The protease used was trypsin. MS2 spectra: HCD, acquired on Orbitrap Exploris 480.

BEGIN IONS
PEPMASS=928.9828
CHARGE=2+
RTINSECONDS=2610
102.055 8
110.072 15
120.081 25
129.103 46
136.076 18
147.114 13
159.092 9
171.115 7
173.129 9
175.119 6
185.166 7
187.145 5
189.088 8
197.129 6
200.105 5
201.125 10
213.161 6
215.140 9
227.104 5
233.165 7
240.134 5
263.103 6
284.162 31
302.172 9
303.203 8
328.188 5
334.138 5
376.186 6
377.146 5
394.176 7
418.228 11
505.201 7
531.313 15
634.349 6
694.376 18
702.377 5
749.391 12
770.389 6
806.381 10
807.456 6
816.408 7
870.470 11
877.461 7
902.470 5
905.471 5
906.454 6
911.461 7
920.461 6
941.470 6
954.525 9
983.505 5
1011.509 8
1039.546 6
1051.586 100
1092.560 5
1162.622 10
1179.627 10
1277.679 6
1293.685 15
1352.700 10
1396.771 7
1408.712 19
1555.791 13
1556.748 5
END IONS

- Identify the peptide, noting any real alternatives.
  STIFDNQPFLYLDGVK
How sure: secure

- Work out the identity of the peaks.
  y1 at 147.114, y3 at 303.203, y4 at 418.228, y5 at 531.313, y6 at 694.376, y7 at 807.456, y8 at 954.525, y9 at 1051.586, y10 at 1179.627, y11 at 1293.685, y12 at 1408.712, y13 at 1555.791, b2 at 189.088, b3 at 302.172, b7 at 806.381, y1-18 at 129.103, y10-17 at 1162.622, b3-18 at 284.162, prec-17^2 at 920.461, int. TI-28 at 187.145, int. TI-18 at 197.129, int. TI at 215.140, int. FD at 263.103, int. IFD at 376.186, int. FDN at 377.146, int. FDNQ at 505.201, int. PFLYLD at 749.391, imm F at 120.081, imm Y at 136.076

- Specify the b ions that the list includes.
  b2, b3 and b7.

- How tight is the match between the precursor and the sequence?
  Compared with the calculated m/z (928.9751), the error amounts to +8.3 ppm.